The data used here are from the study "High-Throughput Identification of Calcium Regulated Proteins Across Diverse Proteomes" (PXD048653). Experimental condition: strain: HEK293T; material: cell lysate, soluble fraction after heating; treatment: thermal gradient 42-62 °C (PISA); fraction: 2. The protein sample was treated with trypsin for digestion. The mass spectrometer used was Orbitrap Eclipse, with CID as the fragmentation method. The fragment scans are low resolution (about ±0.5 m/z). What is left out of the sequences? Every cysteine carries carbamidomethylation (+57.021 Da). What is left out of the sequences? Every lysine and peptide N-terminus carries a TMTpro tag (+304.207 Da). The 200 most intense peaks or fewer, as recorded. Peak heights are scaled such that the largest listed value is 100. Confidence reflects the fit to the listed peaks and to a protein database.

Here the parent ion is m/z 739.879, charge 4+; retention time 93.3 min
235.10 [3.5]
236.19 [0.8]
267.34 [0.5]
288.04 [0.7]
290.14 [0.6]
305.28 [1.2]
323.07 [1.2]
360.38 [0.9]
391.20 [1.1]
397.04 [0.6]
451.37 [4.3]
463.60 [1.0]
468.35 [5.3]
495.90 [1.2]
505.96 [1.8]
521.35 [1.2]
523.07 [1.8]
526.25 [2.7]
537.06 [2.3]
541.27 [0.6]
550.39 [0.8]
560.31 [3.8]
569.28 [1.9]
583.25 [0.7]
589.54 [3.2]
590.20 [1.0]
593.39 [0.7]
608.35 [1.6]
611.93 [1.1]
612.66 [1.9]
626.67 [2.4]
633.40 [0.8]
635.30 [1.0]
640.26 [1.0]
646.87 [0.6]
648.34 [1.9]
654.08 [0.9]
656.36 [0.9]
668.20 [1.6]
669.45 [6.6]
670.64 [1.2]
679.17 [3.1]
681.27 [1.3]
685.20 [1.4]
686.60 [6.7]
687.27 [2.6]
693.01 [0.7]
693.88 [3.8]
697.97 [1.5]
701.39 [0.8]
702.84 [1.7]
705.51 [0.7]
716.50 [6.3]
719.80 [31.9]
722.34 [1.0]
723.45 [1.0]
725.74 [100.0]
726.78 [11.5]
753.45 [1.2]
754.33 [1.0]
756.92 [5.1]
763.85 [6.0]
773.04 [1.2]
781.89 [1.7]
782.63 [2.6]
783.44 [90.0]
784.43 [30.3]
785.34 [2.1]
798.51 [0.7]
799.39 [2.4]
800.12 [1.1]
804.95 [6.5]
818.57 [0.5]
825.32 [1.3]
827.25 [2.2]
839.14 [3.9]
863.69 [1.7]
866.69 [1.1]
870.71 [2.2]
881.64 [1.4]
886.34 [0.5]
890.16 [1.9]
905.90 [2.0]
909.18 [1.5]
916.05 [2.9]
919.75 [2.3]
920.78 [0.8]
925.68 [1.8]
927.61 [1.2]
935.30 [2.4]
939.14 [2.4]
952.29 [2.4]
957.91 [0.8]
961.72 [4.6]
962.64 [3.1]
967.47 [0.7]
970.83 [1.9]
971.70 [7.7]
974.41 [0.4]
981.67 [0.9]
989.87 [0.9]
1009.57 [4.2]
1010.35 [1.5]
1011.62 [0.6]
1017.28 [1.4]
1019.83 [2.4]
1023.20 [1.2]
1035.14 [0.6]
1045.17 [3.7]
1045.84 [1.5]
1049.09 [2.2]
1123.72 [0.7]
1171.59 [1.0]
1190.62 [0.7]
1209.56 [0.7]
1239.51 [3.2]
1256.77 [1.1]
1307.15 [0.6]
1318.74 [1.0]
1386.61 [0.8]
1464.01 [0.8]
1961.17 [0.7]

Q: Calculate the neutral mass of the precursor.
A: That works out to 2955.487 Da: (m/z − 1.00728) × 4.

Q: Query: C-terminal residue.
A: Lysine (K).

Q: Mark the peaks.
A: 451.37 (y1); 468.35 (y5 2+); 669.45 (y3); 670.64 (y3 isotope); 716.50 (y10 2+); 725.74 (y16 3+); 783.44 (b4); 784.43 (b4 isotope)

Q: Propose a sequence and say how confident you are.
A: TYVDPHTYEDPTQAVHEFAK - 98%